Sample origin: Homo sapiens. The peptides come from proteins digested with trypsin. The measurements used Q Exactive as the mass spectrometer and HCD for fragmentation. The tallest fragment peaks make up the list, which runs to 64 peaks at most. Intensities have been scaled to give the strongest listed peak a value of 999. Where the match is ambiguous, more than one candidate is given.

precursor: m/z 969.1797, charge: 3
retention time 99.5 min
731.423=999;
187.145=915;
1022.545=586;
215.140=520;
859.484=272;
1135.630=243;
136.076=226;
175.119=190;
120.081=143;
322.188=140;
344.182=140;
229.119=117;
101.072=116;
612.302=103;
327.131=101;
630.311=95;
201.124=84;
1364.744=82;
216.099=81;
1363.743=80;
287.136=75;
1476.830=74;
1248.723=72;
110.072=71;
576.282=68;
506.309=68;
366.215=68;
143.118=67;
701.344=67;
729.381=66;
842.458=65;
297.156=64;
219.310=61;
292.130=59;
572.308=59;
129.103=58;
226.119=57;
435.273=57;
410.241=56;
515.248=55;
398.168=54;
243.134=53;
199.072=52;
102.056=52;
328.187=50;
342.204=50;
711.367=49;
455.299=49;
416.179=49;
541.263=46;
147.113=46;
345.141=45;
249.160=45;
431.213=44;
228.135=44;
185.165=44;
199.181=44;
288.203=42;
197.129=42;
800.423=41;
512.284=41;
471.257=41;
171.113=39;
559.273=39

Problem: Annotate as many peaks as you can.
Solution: 175.119 (y1 +R), 322.188 (y2 +F), 435.273 (y3 +I), 506.309 (y4 +A), 731.423 (y6 +PQ), 366.215 (y6++), 859.484 (y7 +Q), 1022.545 (y8 +Y), 1135.630 (y9 +I), 1248.723 (y10 +I), 1363.743 (y11 +D), 1476.830 (y12 +L), 215.140 (b2 +TL), 344.182 (b3 +E), 431.213 (b4 +S), 559.273 (b5 +Q), 630.311 (b6 +A), 729.381 (b7 +V), 842.458 (y7-NH3), 197.129 (b2-H2O), 541.263 (b5-H2O), 612.302 (b6-H2O), 711.367 (b7-H2O), 187.145 (a2), 143.118 (int. AV-CO), 171.113 (int. AV), 201.124 (int. VE-CO), 216.099 (int. SQ), 226.119 (int. QP), 229.119 (int. VE), 243.134 (int. LE), 287.136 (int. SQA), 292.130 (int. YQ), 297.156 (int. PQA), 327.131 (int. ESQ-H2O), 328.187 (int. VLD), 342.204 (int. LDI), 345.141 (int. ESQ), 410.241 (int. PQAI), 416.179 (int. ESQA), 455.299 (int. K[+114.0429]VL), 471.257 (int. EK[+114.0429]V), 572.308 (int. TEK[+114.0429]V), 101.072 (Imm-Q), 102.056 (Imm-E), 120.081 (Imm-F), 136.076 (Imm-Y), 1364.744 (y11 iso1)

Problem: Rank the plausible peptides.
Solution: TLESQAVETEK[+114.0429]VLDIIYQPQAIFR, near certain

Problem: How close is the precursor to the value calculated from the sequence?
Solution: -2.1 ppm, based on a calculated m/z of 969.1817.

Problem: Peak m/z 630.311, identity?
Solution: m/z 630.311 is b6: the first 6 residues (TLESQA), charge 1+.

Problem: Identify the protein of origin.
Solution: Notchless protein homolog 1 (NLE1, Q9NVX2), residues 76 to 99.